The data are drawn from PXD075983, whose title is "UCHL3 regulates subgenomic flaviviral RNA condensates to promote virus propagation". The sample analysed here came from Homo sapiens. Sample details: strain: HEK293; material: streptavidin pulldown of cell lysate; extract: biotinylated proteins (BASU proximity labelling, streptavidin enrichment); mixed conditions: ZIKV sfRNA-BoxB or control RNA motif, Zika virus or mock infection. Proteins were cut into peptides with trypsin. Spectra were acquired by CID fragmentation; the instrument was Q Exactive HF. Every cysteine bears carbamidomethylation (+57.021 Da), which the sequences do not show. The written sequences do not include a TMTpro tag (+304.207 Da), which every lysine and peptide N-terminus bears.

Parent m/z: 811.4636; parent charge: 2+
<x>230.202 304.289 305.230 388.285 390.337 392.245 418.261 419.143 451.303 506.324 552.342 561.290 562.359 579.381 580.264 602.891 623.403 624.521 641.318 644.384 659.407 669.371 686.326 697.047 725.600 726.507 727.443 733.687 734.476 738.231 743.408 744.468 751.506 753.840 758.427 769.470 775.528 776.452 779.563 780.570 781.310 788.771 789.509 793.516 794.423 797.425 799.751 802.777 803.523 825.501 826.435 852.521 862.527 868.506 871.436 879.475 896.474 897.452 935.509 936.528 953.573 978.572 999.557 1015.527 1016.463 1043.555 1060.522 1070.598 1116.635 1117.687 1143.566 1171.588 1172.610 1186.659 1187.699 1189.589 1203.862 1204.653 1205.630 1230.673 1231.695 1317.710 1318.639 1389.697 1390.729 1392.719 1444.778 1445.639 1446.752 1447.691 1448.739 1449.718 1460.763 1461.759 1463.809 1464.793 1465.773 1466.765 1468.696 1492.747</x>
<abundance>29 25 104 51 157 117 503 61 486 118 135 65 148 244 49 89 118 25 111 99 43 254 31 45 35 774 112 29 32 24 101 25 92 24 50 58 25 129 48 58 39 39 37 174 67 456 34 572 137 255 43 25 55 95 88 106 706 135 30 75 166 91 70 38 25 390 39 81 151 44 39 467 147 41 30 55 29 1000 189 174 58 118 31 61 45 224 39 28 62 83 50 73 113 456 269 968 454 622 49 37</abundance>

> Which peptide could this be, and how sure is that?
SNYQVFQK
Confidence: 99%

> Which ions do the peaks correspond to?
392.245 -> b1, 451.303 -> y1, 562.359 -> y2-NH3, 579.381 -> y2, 669.371 -> b3, 797.425 -> b4, 825.501 -> y4, 879.475 -> b5-NH3, 896.474 -> b5, 936.528 -> y5-NH3, 953.573 -> y5, 1043.555 -> b6, 1116.635 -> y6, 1171.588 -> b7, 1172.610 -> b7 iso1, 1230.673 -> y7, 1231.695 -> y7 iso1

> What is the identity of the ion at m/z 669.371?
That peak, m/z 669.371, is b3: the first 3 residues (SNY), charge 1+.

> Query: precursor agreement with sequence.
Against the calculated m/z of 811.4633, the error is +0.3 ppm.